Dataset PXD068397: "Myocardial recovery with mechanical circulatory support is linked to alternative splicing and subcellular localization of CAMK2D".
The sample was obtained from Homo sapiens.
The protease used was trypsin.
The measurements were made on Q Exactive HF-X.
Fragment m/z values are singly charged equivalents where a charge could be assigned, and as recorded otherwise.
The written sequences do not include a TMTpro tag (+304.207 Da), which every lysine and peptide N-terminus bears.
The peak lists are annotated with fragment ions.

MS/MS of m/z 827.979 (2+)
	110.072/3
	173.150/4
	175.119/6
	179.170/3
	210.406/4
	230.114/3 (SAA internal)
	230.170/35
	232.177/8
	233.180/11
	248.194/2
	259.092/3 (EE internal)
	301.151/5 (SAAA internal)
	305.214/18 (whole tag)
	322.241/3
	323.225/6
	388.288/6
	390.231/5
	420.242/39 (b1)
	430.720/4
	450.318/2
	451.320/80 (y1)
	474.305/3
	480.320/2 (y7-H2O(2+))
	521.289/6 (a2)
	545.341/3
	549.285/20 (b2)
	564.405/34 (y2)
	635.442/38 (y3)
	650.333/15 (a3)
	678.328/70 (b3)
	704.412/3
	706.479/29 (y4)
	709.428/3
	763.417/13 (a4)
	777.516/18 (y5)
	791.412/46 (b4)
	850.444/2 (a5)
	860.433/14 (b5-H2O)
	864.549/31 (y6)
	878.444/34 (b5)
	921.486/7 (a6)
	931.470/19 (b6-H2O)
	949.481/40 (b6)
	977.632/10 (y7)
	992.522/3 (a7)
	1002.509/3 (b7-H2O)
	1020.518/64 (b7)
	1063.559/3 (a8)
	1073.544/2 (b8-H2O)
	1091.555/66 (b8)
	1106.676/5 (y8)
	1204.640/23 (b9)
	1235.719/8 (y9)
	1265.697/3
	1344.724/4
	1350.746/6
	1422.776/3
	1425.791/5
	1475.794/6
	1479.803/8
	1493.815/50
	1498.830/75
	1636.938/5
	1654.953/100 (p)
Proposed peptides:
* DEEISAAAIK (0.99)
Backbone bonds with an ion: 9 of 9 | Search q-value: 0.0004 | Taxon: Homo sapiens | Residues whose order the peaks leave open: none